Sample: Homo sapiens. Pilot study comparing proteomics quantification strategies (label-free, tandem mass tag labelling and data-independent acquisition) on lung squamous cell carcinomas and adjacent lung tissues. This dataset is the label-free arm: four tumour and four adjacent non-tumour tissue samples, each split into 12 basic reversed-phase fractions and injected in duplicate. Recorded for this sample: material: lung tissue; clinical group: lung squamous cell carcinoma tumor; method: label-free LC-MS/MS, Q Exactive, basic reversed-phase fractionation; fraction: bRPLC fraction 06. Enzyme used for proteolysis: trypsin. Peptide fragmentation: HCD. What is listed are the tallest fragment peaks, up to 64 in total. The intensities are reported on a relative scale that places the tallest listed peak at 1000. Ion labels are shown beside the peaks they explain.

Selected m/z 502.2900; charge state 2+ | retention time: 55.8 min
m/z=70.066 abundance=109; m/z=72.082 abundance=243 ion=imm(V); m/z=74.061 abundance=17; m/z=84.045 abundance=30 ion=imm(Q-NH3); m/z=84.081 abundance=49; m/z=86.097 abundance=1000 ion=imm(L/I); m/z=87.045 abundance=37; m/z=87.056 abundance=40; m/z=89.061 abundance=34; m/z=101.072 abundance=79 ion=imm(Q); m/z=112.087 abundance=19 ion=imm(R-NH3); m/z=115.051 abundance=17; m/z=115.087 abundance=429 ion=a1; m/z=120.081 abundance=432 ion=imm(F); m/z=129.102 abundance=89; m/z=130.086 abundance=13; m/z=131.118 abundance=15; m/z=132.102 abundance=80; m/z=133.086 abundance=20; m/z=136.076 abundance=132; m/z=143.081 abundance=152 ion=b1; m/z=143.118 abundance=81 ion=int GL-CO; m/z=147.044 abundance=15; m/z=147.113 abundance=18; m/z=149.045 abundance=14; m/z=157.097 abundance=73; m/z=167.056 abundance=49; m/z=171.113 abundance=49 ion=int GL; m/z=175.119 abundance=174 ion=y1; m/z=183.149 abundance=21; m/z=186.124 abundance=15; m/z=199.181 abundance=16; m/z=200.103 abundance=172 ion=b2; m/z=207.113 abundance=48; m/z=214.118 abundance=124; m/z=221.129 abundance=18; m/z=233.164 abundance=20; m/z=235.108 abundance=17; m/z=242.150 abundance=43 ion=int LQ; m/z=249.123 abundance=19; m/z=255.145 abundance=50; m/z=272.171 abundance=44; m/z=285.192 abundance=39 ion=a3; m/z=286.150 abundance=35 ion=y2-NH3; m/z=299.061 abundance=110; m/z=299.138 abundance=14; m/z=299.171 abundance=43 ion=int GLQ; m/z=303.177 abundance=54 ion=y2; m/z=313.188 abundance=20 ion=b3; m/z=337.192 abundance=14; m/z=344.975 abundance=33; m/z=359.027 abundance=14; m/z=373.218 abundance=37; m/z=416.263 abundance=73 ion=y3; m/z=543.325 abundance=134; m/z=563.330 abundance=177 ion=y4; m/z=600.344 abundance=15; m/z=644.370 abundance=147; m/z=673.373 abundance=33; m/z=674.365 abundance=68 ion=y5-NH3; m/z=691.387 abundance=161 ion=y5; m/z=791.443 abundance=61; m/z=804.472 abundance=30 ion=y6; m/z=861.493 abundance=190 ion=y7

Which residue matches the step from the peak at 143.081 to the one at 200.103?
Peak-to-peak difference 57.022; matches glycine (G), residue mass 57.021.

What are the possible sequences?
* (+43.01)-VGLQFLQR [99%]

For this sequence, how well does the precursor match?
The m/z should be 502.2878 in theory, so the error is +4.4 ppm.

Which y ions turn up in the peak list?
y1, y2, y3, y4, y5, y6 and y7.

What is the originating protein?
Sterol 26-hydroxylase, mitochondrial (CYP27A1, Q02318), residues 522 to 529.

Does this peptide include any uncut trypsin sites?
No, none.